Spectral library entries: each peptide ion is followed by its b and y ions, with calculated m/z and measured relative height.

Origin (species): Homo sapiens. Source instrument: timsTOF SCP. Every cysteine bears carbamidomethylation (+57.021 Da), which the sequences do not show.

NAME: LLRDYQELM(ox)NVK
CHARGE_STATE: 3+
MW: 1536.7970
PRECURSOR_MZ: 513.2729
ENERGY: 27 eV
idx,m/z,relative abundance,Annotation
1,507.260,999,y4
2,620.344,870,y5
3,712.864,870,y11^2
4,789.425,680,b6
5,661.367,672,b5
6,360.224,586,y3
7,749.386,517,y6
8,498.303,431,b4

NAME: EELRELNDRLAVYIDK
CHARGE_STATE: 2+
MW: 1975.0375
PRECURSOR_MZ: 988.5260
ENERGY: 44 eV
idx,m/z,relative abundance,Annotation
1,528.278,999,b4
2,637.356,728,y5
3,657.320,614,b5
4,999.474,552,b8
5,977.578,448,y8
6,770.404,94,b6

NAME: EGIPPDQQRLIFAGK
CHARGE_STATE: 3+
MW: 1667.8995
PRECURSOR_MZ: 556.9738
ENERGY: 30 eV
idx,m/z,relative abundance,Annotation
1,636.857,999,y11^2
2,685.383,940,y12^2
3,300.155,627,b3
4,530.817,627,y9^2
5,737.346,436,b7

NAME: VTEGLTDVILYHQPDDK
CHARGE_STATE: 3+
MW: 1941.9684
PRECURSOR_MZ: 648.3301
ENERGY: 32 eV
idx,m/z,relative abundance,Annotation
1,807.412,999,y14^2
2,871.933,770,y15^2
3,739.337,768,y6
4,474.219,748,y4
5,722.359,686,y12^2
6,902.400,453,y7
7,922.457,385,y16^2
8,387.187,349,b4
9,602.278,342,y5
10,671.356,338,b12^2
11,330.166,283,b3
12,778.901,283,y13^2
13,564.788,247,y9^2
14,262.140,242,y2
15,508.246,231,y8^2
16,377.167,217,y3
17,614.322,217,y10^2
18,815.415,213,b8
19,1128.568,211,y9
20,201.123,195,b2
21,451.704,195,y7^2
22,500.271,193,b5
23,1015.484,181,y8
24,671.836,174,y11^2
25,716.346,154,b7
26,370.172,140,y6^2
27,1443.711,122,y12
28,1227.637,93,y10

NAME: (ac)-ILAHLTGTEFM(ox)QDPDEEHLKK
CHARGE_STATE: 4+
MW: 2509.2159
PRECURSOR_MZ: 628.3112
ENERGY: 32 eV
idx,m/z,relative abundance,Annotation
1,654.393,999,y5
2,327.700,952,y5^2
3,555.775,823,y9^2
4,525.351,661,y4
5,498.261,655,y8^2
6,275.208,621,y2
7,619.804,594,y10^2
8,388.292,486,y3
9,995.516,459,y8
10,783.436,425,y6
11,693.322,385,y11^2
12,1110.543,290,y9
13,978.525,155,b9

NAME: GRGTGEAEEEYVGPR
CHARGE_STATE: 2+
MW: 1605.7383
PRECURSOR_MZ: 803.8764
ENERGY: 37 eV
idx,m/z,relative abundance,Annotation
1,758.343,999,b8
2,272.172,611,y2
3,591.325,470,y5
4,978.453,283,y8
5,720.367,239,y6
6,887.385,186,b9

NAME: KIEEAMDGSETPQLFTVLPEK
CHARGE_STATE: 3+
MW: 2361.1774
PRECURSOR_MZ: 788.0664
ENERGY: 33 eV
idx,m/z,relative abundance,Annotation
1,833.477,999,y7
2,473.784,724,y8^2
3,889.419,532,b16^2
4,708.819,519,b13^2
5,486.292,515,y4
6,996.485,497,y18^2
7,373.208,454,y3
8,586.340,450,y10^2
9,481.218,420,b9^2
10,545.740,403,b10^2
11,571.309,394,b5
12,1171.672,356,y10
13,585.361,352,y5
14,596.264,347,b11^2
15,636.864,343,y11^2
16,686.408,326,y6
17,1090.472,296,b10
18,817.376,279,b7
19,702.349,253,b6
20,1191.520,240,b11
21,838.895,232,b15^2
22,500.271,223,b4
23,946.561,223,y8
24,961.430,206,b9
25,765.361,180,b14^2
26,343.708,39,y6^2

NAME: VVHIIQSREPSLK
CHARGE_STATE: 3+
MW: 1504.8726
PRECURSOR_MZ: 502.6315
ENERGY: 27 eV
idx,m/z,relative abundance,Annotation
1,585.846,999,y10^2
2,703.909,673,y12^2
3,654.375,668,y11^2
4,529.304,632,y9^2
5,531.806,591,b9^2
6,444.282,566,y4
7,680.391,556,b12^2
8,562.371,530,b5
9,816.457,530,y7
10,944.516,443,y8
11,623.849,326,b11^2
12,336.203,311,b3
13,449.287,275,b4
14,1057.600,194,y9

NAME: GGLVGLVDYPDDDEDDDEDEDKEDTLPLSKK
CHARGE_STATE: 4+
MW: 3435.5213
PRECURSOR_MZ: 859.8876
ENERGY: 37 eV
idx,m/z,relative abundance,Annotation
1,384.224,999,b5
2,823.910,637,y14^2
3,759.388,630,y13^2
4,1233.512,588,y21^2
5,874.467,568,b9
6,1282.038,554,y22^2
7,1118.485,520,y19^2
8,497.308,506,b6
9,596.377,506,b7
10,1175.998,500,y20^2
11,327.203,493,b4
12,996.450,493,y17^2
13,711.404,431,b8
14,1060.971,226,y18^2

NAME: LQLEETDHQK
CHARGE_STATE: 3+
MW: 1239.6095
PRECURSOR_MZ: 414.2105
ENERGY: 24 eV
idx,m/z,relative abundance,Annotation
1,500.241,999,y8^2
2,527.257,944,y4
3,564.270,815,y9^2
4,275.171,741,y2
5,443.699,656,y7^2
6,886.390,643,y7
7,628.305,631,y5
8,379.177,600,y6^2
9,412.230,595,y3
10,242.150,496,b2
11,757.348,454,y6
12,999.474,386,y8
13,613.319,362,b5